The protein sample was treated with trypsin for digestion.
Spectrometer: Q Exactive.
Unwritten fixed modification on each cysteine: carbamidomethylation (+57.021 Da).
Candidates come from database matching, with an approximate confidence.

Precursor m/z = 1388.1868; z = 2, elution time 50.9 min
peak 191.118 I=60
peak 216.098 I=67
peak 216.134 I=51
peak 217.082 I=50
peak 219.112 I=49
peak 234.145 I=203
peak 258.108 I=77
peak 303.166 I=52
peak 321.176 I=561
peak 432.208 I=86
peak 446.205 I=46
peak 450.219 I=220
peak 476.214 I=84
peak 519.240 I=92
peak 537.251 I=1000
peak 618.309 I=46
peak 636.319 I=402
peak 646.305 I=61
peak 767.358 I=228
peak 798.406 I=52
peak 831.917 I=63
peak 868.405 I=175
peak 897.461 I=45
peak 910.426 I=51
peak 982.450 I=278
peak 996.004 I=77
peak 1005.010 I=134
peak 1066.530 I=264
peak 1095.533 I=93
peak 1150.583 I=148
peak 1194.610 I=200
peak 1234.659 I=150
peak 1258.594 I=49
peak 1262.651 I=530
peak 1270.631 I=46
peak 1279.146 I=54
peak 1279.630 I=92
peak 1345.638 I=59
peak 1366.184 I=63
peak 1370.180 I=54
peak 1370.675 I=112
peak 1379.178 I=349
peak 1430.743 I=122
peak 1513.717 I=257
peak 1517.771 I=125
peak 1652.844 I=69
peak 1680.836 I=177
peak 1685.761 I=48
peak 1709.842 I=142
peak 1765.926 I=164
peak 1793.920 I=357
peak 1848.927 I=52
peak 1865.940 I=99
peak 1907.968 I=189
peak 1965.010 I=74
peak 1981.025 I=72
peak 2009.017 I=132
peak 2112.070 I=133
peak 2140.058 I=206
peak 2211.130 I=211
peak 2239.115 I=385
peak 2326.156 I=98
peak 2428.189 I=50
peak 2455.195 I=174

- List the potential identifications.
  AFQESTFVRPVPASYINTMVSESSK
Conf.: 0.99

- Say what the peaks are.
  * 191.118 = a2
* 216.098 = internal NT
* 216.134 = y2-H2O
* 217.082 = internal ES
* 219.112 = b2
* 234.145 = y2
* 258.108 = internal QE
* 303.166 = y3-H2O
* 321.176 = y3
* 432.208 = y4-H2O
* 446.205 = internal NTMV
* 450.219 = y4
* 476.214 = b4
* 519.240 = y5-H2O
* 537.251 = y5
* 618.309 = y6-H2O
* 636.319 = y6
* 767.358 = y7
* 831.917 = b15-H2O^2
* 868.405 = y8
* 897.461 = b16^2
* 910.426 = b8
* 982.450 = y9
* 996.004 = b18-H2O^2
* 1005.010 = b18^2
* 1066.530 = b9
* 1095.533 = y10
* 1150.583 = y21^2
* 1234.659 = a11
* 1258.594 = y11
* 1262.651 = b11
* 1345.638 = y12
* 1379.178 = prec-H2O^2
* 1430.743 = b13
* 1513.717 = y14
* 1517.771 = b14
* 1652.844 = a15
* 1680.836 = b15
* 1709.842 = y16
* 1765.926 = a16
* 1793.920 = b16
* 1848.927 = y17-NH3
* 1865.940 = y17
* 1907.968 = b17
* 1965.010 = y18
* 1981.025 = a18
* 2009.017 = b18
* 2112.070 = y19
* 2140.058 = b19
* 2211.130 = a20
* 2239.115 = b20
* 2326.156 = b21
* 2455.195 = b22

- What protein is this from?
  Hydrolase, alpha/beta fold family (MXAN_0201, Q1DFU0), residues 201 to 225.

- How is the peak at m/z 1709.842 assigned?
  Ion: y16. m/z: 1709.842. Corresponds to the last 16 residues (PVPASYINTMVSESSK), charge 1+.

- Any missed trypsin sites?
  No site was missed.

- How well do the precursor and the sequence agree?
  The calculated m/z comes out at 1388.1865, for an error of +0.2 ppm.